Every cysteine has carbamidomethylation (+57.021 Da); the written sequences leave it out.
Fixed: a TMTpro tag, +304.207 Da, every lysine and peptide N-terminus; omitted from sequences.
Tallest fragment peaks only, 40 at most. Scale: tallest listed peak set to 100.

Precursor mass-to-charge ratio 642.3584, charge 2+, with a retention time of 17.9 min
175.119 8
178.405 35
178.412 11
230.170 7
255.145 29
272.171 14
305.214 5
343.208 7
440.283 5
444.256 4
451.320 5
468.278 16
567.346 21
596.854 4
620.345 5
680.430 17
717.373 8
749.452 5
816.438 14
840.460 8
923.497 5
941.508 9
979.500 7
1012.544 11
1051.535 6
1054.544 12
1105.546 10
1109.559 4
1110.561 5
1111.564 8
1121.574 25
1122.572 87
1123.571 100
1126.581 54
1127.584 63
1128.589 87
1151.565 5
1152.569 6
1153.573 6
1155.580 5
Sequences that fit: {"YVLCTAPR": "99%"}
Molecular formula: C51[13C]7H95N13[15N]2O15S
Monoisotopic mass: 1282.7028 Da
Precursor error: -0.5 ppm
Taxon: Homo sapiens
Precursor neutral mass: 1282.702 Da
Stretches of unproven order: none
Annotation: 175.119 y1 | 255.145 y2-NH3 | 272.171 y2 | 305.214 tag ion | 343.208 y3 | 440.283 a1 | 444.256 y4 | 468.278 b1 | 567.346 b2 | 680.430 b3 | 717.373 y6 | 816.438 y7 | 840.460 b4 | 923.497 b5-H2O | 941.508 b5 | 1012.544 b6

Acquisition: The sample was sourced from Homo sapiens. The digestion used trypsin. For these measurements the instrument was Orbitrap Fusion Lumos and fragmentation was done by HCD.